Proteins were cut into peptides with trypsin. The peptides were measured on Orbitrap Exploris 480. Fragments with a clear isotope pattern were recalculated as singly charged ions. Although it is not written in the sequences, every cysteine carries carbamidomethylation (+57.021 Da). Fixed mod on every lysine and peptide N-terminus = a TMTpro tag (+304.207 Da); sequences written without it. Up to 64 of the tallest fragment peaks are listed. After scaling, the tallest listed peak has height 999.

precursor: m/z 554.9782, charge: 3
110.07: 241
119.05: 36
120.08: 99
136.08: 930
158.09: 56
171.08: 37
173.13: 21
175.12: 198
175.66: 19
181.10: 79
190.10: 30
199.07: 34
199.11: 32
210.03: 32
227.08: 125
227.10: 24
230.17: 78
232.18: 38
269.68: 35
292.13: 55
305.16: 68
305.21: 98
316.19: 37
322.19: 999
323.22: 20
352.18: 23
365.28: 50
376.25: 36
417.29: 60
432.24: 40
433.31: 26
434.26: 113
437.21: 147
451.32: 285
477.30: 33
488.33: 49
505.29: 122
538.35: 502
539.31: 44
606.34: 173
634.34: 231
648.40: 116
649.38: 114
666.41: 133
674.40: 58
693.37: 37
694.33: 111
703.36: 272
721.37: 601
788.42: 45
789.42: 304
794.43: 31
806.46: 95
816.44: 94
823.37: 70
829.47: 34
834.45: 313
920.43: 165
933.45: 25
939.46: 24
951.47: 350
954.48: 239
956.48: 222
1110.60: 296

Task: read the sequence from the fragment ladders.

A neutral mass of 1661.913 Da follows from the precursor at m/z 554.9782 with charge 3+.

The y ions, taken from the C-terminus, build up from water plus a proton (19.018):
y1 451.32: +432.30 = K(+304.21)
y2 538.35: +87.03 = S
y3 666.41: +128.06 = Q
y4 829.47: +163.06 = Y
Difference between MH+ and the last y ion: 833.45 = an open gap

Reading the b ions from the N-terminus, with a proton (1.007) as the start:
b1 434.26: +433.25 = E with the terminal +304.21
b2 505.29: +71.03 = A
b3 634.34: +129.05 = E
b4 721.37: +87.03 = S
b5 834.45: +113.08 = L/I

The matched peptide is EAESLYQSK, calculated mass 1661.912 Da. The mass differences alone cannot distinguish L from I.

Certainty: 0.99
Fragment annotation: imm. Y 136.08, y2(2+) 269.68, int(YQ) 292.13, whole tag 305.21, y1-H2O 433.31, b1 434.26, y1 451.32, a2 477.30, b2 505.29, y2 538.35, a3 606.34, b3 634.34, y3-H2O 648.40, y3-NH3 649.38, y3 666.41, a4 693.37, b4-H2O 703.36, b4 721.37, a5 806.46, b5-H2O 816.44, y4 829.47, b5 834.45